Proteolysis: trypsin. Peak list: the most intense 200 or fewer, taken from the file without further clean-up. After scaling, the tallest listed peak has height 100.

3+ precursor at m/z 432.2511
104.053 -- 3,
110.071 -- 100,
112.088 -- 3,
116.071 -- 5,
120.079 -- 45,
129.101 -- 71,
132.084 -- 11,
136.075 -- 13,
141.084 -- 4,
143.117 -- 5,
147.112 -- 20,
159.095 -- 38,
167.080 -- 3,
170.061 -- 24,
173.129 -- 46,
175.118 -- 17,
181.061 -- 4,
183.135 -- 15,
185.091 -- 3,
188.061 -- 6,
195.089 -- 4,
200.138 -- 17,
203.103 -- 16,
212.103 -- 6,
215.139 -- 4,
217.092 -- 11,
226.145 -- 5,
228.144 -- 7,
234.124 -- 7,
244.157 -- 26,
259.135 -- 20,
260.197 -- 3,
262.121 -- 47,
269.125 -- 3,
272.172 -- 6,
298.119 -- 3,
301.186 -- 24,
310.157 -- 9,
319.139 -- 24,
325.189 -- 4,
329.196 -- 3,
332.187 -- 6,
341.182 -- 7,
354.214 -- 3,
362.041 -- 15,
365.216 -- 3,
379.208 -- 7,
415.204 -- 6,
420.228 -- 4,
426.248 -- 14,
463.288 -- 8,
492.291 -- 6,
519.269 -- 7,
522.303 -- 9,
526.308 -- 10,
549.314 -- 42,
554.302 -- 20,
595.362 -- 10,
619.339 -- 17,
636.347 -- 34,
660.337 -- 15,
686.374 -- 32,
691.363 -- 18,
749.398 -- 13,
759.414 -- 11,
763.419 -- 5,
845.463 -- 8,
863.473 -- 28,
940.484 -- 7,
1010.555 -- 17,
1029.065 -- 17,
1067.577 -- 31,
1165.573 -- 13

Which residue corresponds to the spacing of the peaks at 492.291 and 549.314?
The difference is 57.023, which corresponds to glycine (G), residue mass 57.021.

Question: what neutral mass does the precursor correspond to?
1293.731 Da, i.e. (m/z − 1.00728) × 3.

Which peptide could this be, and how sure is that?
KVGPNLHGIFGR - 0.99

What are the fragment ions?
110.071 -> imm(H); 112.088 -> imm(R-NH3); 120.079 -> imm(F); 175.118 -> y1; 269.125 -> internal-GPN; 325.189 -> internal-PNL; 365.216 -> b4-NH3; 379.208 -> y3; 426.248 -> precursor-H2O+++; 492.291 -> y4; 519.269 -> internal-PNLHG; 549.314 -> y5; 686.374 -> y6; 1010.555 -> y9; 1067.577 -> y10

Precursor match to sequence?
By calculation the m/z is 432.2508, which means an error of +0.7 ppm.

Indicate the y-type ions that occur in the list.
y1, y3, y4, y5, y6, y9 and y10.